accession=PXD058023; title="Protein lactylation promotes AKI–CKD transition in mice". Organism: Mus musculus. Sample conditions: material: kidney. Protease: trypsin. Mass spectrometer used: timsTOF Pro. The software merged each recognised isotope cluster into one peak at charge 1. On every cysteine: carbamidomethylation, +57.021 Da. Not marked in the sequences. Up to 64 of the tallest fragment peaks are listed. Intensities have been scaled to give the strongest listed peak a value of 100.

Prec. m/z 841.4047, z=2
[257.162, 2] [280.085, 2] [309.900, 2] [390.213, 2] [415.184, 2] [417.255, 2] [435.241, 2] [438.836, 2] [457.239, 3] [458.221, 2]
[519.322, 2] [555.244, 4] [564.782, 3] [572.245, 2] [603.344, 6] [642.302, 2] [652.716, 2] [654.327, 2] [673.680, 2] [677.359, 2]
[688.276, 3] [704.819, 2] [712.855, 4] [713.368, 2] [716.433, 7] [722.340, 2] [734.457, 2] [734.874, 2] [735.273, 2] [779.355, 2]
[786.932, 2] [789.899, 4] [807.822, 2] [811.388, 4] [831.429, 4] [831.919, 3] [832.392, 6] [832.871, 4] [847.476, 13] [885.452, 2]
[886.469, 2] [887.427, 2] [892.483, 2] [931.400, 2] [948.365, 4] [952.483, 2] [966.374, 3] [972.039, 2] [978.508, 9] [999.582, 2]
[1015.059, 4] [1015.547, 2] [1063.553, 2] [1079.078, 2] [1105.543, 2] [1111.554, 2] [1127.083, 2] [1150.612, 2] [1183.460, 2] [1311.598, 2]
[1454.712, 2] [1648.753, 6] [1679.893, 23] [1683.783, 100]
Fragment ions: 603.344 [y4] | 716.433 [y5] | 847.476 [y6] | 978.508 [y7] | 1311.598 [y10] | 712.855 [y11^2] | 458.221 [b4] | 966.374 [b8] | 257.162 [y2-H2O] | 555.244 [b5-H2O] | 948.365 [b8-H2O] | 832.392 [precursor-H2O^2]
Possible peptides:
#1 EQLSDMMMINK[hydroxyisobutyryl]QK, 75%
#2 EQLSDMMMINKQK[hydroxyisobutyryl], 15%
The peaks do not settle the modification site.
Species: Mus musculus; Observed mass: 1680.795 Da